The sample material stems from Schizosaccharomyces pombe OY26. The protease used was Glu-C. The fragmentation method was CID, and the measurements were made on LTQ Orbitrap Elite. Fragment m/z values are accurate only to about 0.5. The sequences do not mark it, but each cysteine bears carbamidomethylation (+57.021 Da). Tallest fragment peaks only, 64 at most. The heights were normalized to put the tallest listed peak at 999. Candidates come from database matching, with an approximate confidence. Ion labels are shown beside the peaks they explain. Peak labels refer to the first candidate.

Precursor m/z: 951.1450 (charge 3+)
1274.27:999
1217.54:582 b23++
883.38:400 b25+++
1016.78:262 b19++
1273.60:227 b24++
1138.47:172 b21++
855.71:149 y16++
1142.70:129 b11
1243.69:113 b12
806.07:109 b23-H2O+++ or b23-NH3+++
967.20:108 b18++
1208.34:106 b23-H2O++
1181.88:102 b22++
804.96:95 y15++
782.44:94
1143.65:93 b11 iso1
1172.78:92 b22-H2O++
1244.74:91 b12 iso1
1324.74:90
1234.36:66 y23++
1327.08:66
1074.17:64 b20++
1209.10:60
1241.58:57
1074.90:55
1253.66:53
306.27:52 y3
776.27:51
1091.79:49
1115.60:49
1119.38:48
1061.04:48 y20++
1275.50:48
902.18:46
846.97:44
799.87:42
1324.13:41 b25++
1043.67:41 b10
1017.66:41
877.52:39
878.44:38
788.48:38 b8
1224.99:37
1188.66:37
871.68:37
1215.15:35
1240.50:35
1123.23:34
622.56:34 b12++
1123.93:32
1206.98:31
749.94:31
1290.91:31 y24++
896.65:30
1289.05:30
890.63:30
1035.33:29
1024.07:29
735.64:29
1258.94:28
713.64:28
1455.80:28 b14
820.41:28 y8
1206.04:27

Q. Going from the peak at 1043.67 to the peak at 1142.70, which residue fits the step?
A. Peak-to-peak difference 99.03; matches valine (V), residue mass 99.07.

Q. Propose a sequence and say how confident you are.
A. {"GTIICADGRVVTPDVHLQVDQSAITGE": "99%"}

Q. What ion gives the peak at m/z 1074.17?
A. The m/z 1074.17 peak is b20++, meaning the first 20 residues (GTIICADGRVVTPDVHLQVD), charge 2+.

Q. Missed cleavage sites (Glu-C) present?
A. No missed sites.

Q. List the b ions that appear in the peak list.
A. b8, b10, b11, b12, b14, b18, b19, b20, b21, b22, b23, b24 and b25.

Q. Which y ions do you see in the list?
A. y3, y8, y15, y16, y20, y23 and y24.